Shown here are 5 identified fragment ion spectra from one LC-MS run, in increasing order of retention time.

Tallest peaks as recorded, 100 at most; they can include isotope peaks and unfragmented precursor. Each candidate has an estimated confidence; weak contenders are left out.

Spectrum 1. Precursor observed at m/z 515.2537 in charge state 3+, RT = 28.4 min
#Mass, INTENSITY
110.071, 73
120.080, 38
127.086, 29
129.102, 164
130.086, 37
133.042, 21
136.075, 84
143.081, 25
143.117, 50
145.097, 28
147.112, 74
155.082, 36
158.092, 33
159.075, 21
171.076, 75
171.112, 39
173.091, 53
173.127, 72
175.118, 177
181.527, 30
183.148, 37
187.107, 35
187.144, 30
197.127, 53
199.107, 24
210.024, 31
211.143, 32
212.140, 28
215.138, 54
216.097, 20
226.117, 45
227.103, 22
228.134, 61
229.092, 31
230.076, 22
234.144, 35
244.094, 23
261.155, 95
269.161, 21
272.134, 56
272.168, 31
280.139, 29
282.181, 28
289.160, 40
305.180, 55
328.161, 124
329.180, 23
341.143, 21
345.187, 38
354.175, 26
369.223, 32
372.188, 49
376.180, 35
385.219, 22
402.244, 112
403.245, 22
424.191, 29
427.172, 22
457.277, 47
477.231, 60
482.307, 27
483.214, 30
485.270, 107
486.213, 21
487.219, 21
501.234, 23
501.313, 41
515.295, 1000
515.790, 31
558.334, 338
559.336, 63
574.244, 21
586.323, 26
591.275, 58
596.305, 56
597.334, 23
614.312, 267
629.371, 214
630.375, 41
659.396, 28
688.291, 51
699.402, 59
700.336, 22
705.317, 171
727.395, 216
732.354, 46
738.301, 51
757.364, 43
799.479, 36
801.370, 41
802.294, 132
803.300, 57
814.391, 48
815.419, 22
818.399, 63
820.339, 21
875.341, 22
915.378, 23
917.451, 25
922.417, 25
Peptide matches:
1. AAHM[+15.9949]C[+57.0215]SAGLAGVINR (prob. 99%)
Modifications: oxidation on M4 and carbamidomethylation on C5
Identified fragments: 110.071 [immonium H] | 133.042 [immonium C(cam)] | 143.081 [b(2)+] | 158.092 [y(1)-NH3+] | 175.118 [y(1)+] | 216.097 [internal SAG] | 228.134 [internal AGV] | 272.134 [y(2)-NH3+] | 280.139 [b(3)+] | 289.160 [y(2)+] | 329.180 [internal SAGL] | 385.219 [y(3)-NH3+] | 402.244 [y(3)+] | 403.245 [y(3)+ 13C] | 427.172 [b(4)+] | 501.313 [y(4)+] | 558.334 [y(5)+] | 559.336 [y(5)+ 13C] | 629.371 [y(6)+] | 630.375 [y(6)+ 13C] | 799.479 [y(8)+] | 802.294 [b(8)+] | 803.300 [b(8)+ 13C] | 915.378 [b(9)+] | 922.417 [b(10)-CH4SO+]
Further peaks fit a co-eluting peptide: KGGEIEILNNTDNK (3+, m/z 515.60): 147.112 [y(1)+] | 261.155 [y(2)+] | 372.188 [b(4)+] | 376.180 [y(3)+] | 477.231 [y(4)+] | 485.270 [b(5)+] | 591.275 [y(5)+] | 614.312 [b(6)+] | 705.317 [y(6)+] | 727.395 [b(7)+] | 818.399 [y(7)+]

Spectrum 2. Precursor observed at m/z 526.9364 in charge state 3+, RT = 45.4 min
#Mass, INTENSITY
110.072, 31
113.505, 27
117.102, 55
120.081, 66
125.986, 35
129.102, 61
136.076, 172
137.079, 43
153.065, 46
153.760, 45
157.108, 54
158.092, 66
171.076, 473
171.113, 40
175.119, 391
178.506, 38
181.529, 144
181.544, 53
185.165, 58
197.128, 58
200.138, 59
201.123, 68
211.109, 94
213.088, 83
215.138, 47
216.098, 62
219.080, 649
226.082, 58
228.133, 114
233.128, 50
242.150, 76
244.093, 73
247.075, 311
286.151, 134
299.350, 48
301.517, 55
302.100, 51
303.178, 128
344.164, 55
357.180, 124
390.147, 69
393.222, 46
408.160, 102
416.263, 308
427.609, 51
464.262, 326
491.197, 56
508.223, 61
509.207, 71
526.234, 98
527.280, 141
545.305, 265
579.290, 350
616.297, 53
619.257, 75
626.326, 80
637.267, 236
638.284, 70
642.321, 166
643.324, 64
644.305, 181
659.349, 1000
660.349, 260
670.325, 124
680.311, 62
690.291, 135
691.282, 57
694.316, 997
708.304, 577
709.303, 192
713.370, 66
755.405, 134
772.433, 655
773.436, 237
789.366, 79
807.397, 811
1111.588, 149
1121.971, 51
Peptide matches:
1. M[+15.9949]PYTQAVINEIQR (prob. 99%)
Modifications: oxidation on M1
Identified fragments: 136.076 [immonium Y] | 137.079 [immonium Y 13C] | 157.108 [y(1)-H2O+] | 158.092 [y(1)-NH3+] | 171.113 [internal AV] | 175.119 [y(1)+] | 200.138 [internal IN-CO] | 216.098 [internal NE-CO] | 226.082 [internal NE-H2O] | 228.133 [internal IN] | 242.150 [internal IQ] | 244.093 [internal NE] | 286.151 [y(2)-NH3+] | 303.178 [y(2)+] | 344.164 [b(3)-CH4SO+] | 357.180 [internal INE] | 390.147 [b(3)-H2O+] | 408.160 [b(3)+] | 416.263 [y(3)+] | 491.197 [b(4)-H2O+] | 509.207 [b(4)+] | 545.305 [y(4)+] | 619.257 [b(5)-H2O+] | 637.267 [b(5)+] | 642.321 [y(5)-NH3+] | 643.324 [y(5)-NH3+ 13C] | 644.305 [b(6)-CH4SO+] | 659.349 [y(5)+] | 660.349 [y(5)+ 13C] | 680.311 [a(6)+] | 690.291 [b(6)-H2O+] | 691.282 [b(6)-NH3+] | 708.304 [b(6)+] | 709.303 [b(6)+ 13C] | 755.405 [y(6)-NH3+] | 772.433 [y(6)+] | 773.436 [y(6)+ 13C] | 789.366 [b(7)-H2O+]

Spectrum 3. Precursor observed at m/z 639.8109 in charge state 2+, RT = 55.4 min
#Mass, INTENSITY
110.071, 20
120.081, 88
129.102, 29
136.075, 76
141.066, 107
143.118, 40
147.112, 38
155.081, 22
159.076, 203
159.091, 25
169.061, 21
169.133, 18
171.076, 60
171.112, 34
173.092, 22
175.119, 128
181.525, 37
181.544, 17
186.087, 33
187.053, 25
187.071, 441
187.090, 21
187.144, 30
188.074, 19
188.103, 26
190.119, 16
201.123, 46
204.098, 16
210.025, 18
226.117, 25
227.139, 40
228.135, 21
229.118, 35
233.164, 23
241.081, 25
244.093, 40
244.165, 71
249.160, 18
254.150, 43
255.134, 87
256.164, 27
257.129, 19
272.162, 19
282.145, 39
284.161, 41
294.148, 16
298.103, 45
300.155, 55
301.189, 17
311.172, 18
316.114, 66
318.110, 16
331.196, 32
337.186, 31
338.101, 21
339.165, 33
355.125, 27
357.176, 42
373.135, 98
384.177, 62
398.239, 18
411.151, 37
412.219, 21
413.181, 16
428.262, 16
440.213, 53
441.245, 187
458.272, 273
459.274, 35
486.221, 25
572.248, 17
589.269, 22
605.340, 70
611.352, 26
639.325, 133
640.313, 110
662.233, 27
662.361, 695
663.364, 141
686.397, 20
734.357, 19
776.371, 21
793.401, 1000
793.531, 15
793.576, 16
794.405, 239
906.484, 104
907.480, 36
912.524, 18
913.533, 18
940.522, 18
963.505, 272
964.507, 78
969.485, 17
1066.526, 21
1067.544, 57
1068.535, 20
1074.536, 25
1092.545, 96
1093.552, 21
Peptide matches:
1. GEEGIMGFP[+15.9949]GIR (prob. 99%)
Modifications: oxidation on P9
Identified fragments: 120.081 [immonium F] | 143.118 [internal GI-CO] | 159.076 [a(2)+] | 169.061 [b(2)-H2O+] | 171.076 [internal P[+15.9949]G] | 171.112 [internal GI] | 175.119 [y(1)+] | 187.071 [b(2)+] | 188.074 [b(2)+ 13C] | 282.145 [internal EGI-H2O] | 284.161 [internal P[+15.9949]GI] | 298.103 [b(3)-H2O+] | 300.155 [internal EGI] | 316.114 [b(3)+] | 355.125 [b(4)-H2O+] | 373.135 [b(4)+] | 441.245 [y(4)-NH3+] | 458.272 [y(4)+] | 459.274 [y(4)+ 13C] | 486.221 [b(5)+] | 605.340 [y(5)+] | 662.361 [y(6)+] | 663.364 [y(6)+ 13C] | 776.371 [y(7)-NH3+] | 793.401 [y(7)+] | 794.405 [y(7)+ 13C] | 906.484 [y(8)+] | 907.480 [y(8)+ 13C] | 963.505 [y(9)+] | 964.507 [y(9)+ 13C] | 1074.536 [y(10)-H2O+] | 1092.545 [y(10)+] | 1093.552 [y(10)+ 13C]

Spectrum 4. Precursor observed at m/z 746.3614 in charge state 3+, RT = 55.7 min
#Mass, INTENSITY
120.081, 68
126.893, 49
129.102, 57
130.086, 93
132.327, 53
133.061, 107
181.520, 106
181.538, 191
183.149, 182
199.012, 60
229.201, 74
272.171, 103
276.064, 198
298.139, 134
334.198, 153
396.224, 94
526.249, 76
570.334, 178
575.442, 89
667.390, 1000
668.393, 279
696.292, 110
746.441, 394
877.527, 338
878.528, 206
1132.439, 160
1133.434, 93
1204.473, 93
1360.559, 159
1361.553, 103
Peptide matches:
1. DC[+57.0215]LFENHSEVEPLPGIQPR (prob. 90%)
Modifications: carbamidomethylation on C2
Identified fragments: 120.081 [immonium F] | 272.171 [y(2)+] | 276.064 [b(2)+] | 334.198 [y(6)++] | 396.224 [internal PGIQ] | 570.334 [y(5)+] | 667.390 [y(6)+] | 668.393 [y(6)+ 13C] | 877.527 [y(8)+] | 878.528 [y(8)+ 13C] | 1132.439 [b(9)+] | 1133.434 [b(9)+ 13C] | 1360.559 [b(11)+] | 1361.553 [b(11)+ 13C]

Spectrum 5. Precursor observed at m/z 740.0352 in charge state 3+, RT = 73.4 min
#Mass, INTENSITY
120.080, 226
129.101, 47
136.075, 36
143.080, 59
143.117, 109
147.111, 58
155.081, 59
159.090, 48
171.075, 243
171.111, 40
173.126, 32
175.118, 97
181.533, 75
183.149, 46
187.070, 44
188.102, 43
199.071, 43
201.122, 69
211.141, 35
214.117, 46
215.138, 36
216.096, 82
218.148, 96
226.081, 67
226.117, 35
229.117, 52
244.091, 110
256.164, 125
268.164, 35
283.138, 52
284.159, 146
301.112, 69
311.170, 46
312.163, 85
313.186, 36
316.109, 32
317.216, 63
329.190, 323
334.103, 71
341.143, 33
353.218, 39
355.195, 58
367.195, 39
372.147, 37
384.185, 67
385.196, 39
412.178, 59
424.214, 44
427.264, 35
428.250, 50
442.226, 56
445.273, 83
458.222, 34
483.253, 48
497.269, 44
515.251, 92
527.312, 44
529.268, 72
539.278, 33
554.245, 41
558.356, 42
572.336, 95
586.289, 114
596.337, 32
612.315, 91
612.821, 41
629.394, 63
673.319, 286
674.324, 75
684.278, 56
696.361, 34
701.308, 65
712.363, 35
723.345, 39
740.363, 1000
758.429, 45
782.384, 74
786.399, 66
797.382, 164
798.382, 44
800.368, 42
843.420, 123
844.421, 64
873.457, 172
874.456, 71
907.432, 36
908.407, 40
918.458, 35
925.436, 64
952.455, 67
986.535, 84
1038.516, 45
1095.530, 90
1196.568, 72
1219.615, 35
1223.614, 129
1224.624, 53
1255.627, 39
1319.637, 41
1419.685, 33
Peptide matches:
1. NEGATVEVVGEM[+15.9949]LDEAIQVAK (prob. 99%)
Modifications: oxidation on M12
Identified fragments: 129.101 [y(1)-H2O+] | 147.111 [y(1)+] | 201.122 [y(2)-NH3+] | 216.096 [a(2)+] | 218.148 [y(2)+] | 226.081 [b(2)-H2O+] | 244.091 [b(2)+] | 256.164 [internal VVG] | 301.112 [b(3)+] | 313.186 [internal AIQ] | 316.109 [internal DEA] | 317.216 [y(3)+] | 334.103 [internal GEM[+15.9949]] | 372.147 [b(4)+] | 427.264 [y(4)-H2O+] | 428.250 [y(4)-NH3+] | 442.226 [internal EAIQ] | 445.273 [y(4)+] | 554.245 [b(6)-H2O+] | 558.356 [y(5)+] | 629.394 [y(6)+] | 684.278 [b(7)-NH3+] | 701.308 [b(7)+] | 758.429 [y(7)+] | 800.368 [b(8)+] | 873.457 [y(8)+] | 874.456 [y(8)+ 13C] | 986.535 [y(9)+] | 1319.637 [y(12)+]

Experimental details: Origin (species): Mus musculus. Sample details: material: liver extracellular matrix scaffold; genotype: wild type (Mfap2+/+ littermate); treatment: carbon tetrachloride (CCl4) injection; time: 8 weeks of CCl4; extract: decellularized insoluble matrix, in-solution digest. enzyme=trypsin. Spectra were acquired by HCD fragmentation; the instrument was LTQ Orbitrap Elite.